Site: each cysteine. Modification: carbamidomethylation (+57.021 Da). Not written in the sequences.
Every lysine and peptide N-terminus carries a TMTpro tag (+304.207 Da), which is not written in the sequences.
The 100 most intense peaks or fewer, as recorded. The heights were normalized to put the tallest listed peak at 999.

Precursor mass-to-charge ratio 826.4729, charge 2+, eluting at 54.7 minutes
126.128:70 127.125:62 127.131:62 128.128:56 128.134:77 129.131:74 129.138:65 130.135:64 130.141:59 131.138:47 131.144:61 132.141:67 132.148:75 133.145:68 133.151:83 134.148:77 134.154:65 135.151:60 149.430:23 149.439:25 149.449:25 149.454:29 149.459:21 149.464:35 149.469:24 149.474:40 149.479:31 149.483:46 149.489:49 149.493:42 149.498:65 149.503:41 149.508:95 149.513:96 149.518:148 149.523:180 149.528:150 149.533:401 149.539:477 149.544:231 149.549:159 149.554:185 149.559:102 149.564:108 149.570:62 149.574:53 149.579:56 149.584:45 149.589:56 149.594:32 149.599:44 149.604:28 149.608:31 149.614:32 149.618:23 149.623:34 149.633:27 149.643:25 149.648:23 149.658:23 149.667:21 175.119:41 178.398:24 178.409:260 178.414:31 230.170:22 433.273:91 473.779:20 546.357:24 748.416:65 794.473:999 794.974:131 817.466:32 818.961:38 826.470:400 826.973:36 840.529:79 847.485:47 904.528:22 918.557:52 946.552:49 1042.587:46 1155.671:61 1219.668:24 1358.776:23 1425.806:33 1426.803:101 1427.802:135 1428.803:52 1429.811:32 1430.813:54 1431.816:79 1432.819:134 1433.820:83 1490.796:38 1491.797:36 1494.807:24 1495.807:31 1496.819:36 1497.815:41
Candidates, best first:
1) QISDVVM(ox)ASLLR (confidence 0.75)
Neutral mass: 1650.931 Da
Matched peaks:
m/z 126.128: reporter ion
m/z 127.125: reporter ion
m/z 127.131: reporter ion
m/z 128.128: reporter ion
m/z 128.134: reporter ion
m/z 129.131: reporter ion
m/z 129.138: reporter ion
m/z 130.135: reporter ion
m/z 130.141: reporter ion
m/z 131.138: reporter ion
m/z 131.144: reporter ion
m/z 132.141: reporter ion
m/z 132.148: reporter ion
m/z 133.145: reporter ion
m/z 133.151: reporter ion
m/z 134.148: reporter ion
m/z 134.154: reporter ion
m/z 135.151: reporter ion
m/z 175.119: y1+
m/z 433.273: b1+
m/z 546.357: b2+
m/z 748.416: b4+
m/z 794.473: p-CH4SO++
m/z 794.974: p-CH4SO++ M+1
m/z 817.466: p-H2O++
m/z 826.470: p++
m/z 826.973: p++ M+1
m/z 840.529: y8-CH4SO+
m/z 847.485: b5+
m/z 904.528: y8+
m/z 918.557: a6+
m/z 946.552: b6+
m/z 1042.587: y10-CH4SO+
m/z 1155.671: y11-CH4SO+
m/z 1219.668: y11+

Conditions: Sample origin: Homo sapiens. Proteolysis was carried out with trypsin. Precursors were fragmented using HCD; instrument: Orbitrap Fusion Lumos.